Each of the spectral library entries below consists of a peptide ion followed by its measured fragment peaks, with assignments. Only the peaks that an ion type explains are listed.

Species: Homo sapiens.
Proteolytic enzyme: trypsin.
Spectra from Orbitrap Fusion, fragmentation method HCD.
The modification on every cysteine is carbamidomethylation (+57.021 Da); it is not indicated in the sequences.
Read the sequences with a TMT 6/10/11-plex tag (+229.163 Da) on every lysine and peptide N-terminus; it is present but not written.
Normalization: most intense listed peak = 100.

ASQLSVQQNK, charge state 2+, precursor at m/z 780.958
230.17 100 intact tag
273.21 15 a1
301.21 27 b1
360.24 5 a2
376.27 22 y1
388.24 19 b2
488.30 12 a3
490.32 17 y2
516.30 41 b3
618.38 18 y3
629.38 27 b4
698.40 6 b5-H2O
716.41 33 b5
729.40 9 y4-NH3
746.43 24 y4
771.95 5 parent-H2O++
772.44 11 parent-NH3++
787.49 7 a6
797.47 7 b6-H2O
815.48 22 b6
845.51 13 y5
932.53 25 y6
943.54 19 b7
1045.62 12 y7
1071.59 9 b8
1185.65 5 b9
1260.71 10 y9
Estimated probability: 0.99

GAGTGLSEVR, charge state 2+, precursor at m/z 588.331
158.09 19 y1-NH3
175.12 74 y1
217.08 9 int(SE)
230.17 42 intact tag
257.16 20 y2-NH3
274.19 100 y2
287.19 10 b1
330.23 7 a2
358.23 14 b2
516.30 9 b4
573.32 41 b5
579.32 8 parent-H2O++
658.41 14 a6
686.40 28 b6
745.44 8 a7
755.42 14 b7-H2O
773.43 28 b7
818.44 12 y8
874.48 20 a8
884.47 8 b8-H2O
902.47 55 b8
Estimated probability: 0.99

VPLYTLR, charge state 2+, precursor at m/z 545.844
136.08 24 immonium Y
158.09 6 y1-NH3
175.12 45 y1
183.15 11 int(PL-CO)
211.14 14 int(PL)
230.17 100 intact tag
271.18 6 y2-NH3
288.20 4 y2
301.24 46 a1
329.24 40 b1
372.22 4 y3-NH3
374.21 12 int(PLY)
389.25 4 y3
475.25 7 int(PLYT)
535.28 4 y4-NH3
539.37 21 b3
552.31 6 y4
665.39 3 y5
674.44 4 a4
702.44 13 b4
745.43 7 y6-NH3
762.45 63 y6
785.47 4 b5-H2O
803.49 8 b5
Estimated probability: 0.99